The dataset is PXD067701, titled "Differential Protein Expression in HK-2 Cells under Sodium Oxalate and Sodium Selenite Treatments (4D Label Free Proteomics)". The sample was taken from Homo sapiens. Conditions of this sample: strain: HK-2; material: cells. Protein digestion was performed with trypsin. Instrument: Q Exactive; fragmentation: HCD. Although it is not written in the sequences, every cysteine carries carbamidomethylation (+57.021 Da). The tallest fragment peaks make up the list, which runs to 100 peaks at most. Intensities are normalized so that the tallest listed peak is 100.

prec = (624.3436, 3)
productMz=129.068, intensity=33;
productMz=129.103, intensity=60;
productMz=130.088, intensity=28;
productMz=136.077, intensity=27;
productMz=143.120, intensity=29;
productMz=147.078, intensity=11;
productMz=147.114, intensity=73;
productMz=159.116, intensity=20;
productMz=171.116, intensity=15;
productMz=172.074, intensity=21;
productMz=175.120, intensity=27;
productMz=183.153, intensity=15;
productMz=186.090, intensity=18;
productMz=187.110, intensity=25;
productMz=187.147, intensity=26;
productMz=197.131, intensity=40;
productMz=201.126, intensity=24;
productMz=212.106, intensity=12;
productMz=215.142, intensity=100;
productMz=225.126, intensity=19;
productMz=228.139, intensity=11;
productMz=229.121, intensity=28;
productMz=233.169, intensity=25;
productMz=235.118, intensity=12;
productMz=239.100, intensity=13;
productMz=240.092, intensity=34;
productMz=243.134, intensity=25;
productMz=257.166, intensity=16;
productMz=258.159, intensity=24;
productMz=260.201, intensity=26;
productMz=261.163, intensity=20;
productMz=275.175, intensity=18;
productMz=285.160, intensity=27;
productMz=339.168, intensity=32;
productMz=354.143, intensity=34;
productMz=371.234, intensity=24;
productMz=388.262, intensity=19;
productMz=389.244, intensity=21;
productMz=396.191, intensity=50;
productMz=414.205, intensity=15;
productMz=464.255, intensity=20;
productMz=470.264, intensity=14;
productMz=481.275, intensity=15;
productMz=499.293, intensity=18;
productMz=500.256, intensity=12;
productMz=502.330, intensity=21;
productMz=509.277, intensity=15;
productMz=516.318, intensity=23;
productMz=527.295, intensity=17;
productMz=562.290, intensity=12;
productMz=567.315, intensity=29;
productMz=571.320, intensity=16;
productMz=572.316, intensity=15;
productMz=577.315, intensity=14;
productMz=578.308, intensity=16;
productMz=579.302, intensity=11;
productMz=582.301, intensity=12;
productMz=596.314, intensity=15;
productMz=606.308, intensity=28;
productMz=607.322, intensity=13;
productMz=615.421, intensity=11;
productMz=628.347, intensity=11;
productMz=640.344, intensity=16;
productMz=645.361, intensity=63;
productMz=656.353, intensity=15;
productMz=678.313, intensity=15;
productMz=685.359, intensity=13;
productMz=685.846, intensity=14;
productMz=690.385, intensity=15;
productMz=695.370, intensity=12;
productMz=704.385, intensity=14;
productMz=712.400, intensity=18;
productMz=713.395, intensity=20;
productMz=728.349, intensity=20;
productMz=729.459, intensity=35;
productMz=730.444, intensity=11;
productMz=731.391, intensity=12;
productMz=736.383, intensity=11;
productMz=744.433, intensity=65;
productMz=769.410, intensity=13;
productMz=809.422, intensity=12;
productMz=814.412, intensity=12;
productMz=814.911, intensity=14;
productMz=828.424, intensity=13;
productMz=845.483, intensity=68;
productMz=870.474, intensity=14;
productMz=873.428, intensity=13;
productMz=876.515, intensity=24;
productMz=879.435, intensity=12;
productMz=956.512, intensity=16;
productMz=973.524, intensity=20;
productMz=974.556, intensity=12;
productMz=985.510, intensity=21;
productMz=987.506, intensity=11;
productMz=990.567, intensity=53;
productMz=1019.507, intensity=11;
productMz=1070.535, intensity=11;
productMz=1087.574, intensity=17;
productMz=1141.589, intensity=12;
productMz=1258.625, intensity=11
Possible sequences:
#1 EINGISVANQTVEQLQK (99%)
PTMs: none
Elemental formula: C79H135N23O29
Mass error: +15.7 ppm
Cleavages seen: 13 of 16
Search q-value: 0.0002
Protein match: Peripheral plasma membrane protein CASK (CASK, O14936)
Protein positions: 538-554
Protein's organism: Homo sapiens
Precursor neutral mass: 1870.009 Da
Residues whose order the peaks leave open: E1-I2, N3-G4, S6-V7
Fragment matches: 215.142 a2+ | 147.114 y1+ | 845.483 y7+ | 744.433 y6+ | 645.361 y5+ | 129.103 y1-H2O+ | 396.191 b4-H2O+ | 339.168 b3-H2O+ | 130.088 y1-NH3+ | 285.160 internal ING | 243.134 b2+ | 371.234 y3-NH3+ | 516.318 y4+ | 973.524 y8+ | 713.395 b7+ | 388.262 y3+ | 225.126 b2-H2O+ | 499.293 y4-NH3+ | 275.175 y2+ | 527.295 b5+ | 1087.574 y9+ | 956.512 y8-NH3+ | 257.166 y2-H2O+ | 414.205 b4+ | 509.277 b5-H2O+ | 596.314 b6-H2O+ | 470.264 internal VEQL | 695.370 b7-H2O+ | 1141.589 y10-NH3+ | 628.347 y5-NH3+ | 1070.535 y9-NH3+